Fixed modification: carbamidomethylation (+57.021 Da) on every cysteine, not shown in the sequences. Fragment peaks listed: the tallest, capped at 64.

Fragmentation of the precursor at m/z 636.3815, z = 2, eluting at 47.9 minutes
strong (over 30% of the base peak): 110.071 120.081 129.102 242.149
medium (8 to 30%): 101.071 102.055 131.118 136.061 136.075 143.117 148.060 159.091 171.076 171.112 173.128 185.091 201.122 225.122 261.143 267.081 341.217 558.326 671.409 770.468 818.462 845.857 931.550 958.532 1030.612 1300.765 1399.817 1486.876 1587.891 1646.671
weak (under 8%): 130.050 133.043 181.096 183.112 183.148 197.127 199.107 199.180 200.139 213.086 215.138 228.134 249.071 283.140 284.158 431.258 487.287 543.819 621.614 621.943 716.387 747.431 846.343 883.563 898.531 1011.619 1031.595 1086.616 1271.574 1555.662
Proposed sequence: IQVLASKSAILE
Estimated probability: 99%
Lower-ranked matches: none in contention
Precursor mass error: -0.9 ppm
Backbone bonds with an ion: 7 of 11
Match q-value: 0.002
Observed mass: 1270.748 Da
Peak labels:
101.071: imm Q
102.055: imm E
130.050: y1-H2O
148.060: y1
225.122: b2-NH3
242.149: b2
261.143: y2
341.217: b3
747.431: y7
818.462: y8
898.531: b9
931.550: y9
1011.619: b10
1030.612: y10

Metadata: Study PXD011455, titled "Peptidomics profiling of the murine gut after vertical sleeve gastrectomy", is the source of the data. organism=Mus musculus. The study asks whether raised plasma GLP-1 and PYY after bariatric surgery come from changes in gut hormone production. Peptides were profiled in stomach, intestinal regions and pancreas of mice after vertical sleeve gastrectomy or sham surgery. Sample conditions: extract: 80% acetonitrile supernatant, HLB solid phase extraction, reduced and alkylated peptides. Data were acquired on peptides that had not been treated with a protease. Instrument used: Q Exactive.